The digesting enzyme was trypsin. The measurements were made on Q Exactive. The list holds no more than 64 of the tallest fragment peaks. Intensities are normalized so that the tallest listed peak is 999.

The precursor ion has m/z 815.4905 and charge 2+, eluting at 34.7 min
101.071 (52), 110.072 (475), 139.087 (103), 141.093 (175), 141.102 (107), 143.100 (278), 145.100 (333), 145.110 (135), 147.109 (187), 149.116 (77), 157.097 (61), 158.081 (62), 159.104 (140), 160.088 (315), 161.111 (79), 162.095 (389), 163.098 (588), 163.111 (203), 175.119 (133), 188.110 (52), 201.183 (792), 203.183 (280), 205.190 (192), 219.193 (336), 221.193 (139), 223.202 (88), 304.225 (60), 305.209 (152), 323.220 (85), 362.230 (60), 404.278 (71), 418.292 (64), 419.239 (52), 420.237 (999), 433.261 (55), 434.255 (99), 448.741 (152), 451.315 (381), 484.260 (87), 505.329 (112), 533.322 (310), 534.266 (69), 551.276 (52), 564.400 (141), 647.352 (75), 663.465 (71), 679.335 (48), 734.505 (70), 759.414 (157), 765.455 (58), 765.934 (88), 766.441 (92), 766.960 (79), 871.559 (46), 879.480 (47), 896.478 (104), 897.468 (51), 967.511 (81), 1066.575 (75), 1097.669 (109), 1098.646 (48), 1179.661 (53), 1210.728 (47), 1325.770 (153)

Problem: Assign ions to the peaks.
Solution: {"y1 +K(+304.21)": 451.32, "y2 +L": 564.40, "y3 +V": 663.47, "y4 +A": 734.51, "y5 +H": 871.56, "y7 +PE": 1097.67, "y8 +L": 1210.73, "b1 +(+304.21)-D": 420.24, "b2 +L": 533.32, "b4 +PE": 759.41, "b5 +H": 896.48, "b5++": 448.74, "b6 +A": 967.51, "b6++": 484.26, "b7 +V": 1066.58, "b8 +L": 1179.66, "a2": 505.33, "internal PEHAV": 534.27, "internal PEHAVL": 647.35, "imm(H)": 110.07, "cleaved tag": 305.21}

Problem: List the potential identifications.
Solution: (+304.21)-DLPEHAVLK(+304.21) (very high, 99%)